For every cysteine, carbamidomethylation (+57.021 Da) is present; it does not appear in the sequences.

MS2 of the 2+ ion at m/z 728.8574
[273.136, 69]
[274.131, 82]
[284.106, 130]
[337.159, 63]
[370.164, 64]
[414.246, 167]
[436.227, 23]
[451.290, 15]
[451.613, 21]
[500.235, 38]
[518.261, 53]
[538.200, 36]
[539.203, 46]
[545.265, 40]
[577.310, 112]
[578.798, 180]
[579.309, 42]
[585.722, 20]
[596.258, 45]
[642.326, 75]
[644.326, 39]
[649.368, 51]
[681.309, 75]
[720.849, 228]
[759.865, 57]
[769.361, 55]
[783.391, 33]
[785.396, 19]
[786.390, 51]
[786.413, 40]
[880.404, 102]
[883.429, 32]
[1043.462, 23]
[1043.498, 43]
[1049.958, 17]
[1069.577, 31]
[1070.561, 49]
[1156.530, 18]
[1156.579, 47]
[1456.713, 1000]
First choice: NWSGVQHAYPAAR
Chance of being right: 90%
PTMs: none | Molecular formula: C65H93N21O18 | Explained intensity: 58% | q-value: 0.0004 | Protein's organism: Caulobacter vibrioides | Precursor neutral mass: 1455.700 Da | Order not shown by the fragments: N1-W2, S3-Q6, H7-A8, P10-R13
Interpreted peaks:
a2 273.136
b2-NH3 284.106
int QHA 337.159
y4 414.246
int VQHA 436.227
y5 577.310
y11++ 578.798
y7 785.396
b8 880.404
b9 1043.462
y11 1156.579
prec 1456.713

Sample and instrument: Source species: Caulobacter vibrioides NA1000. Conditions of this sample: strain: NA1000; medium: PYE. enzyme=trypsin. Acquisition was done on timsTOF Pro.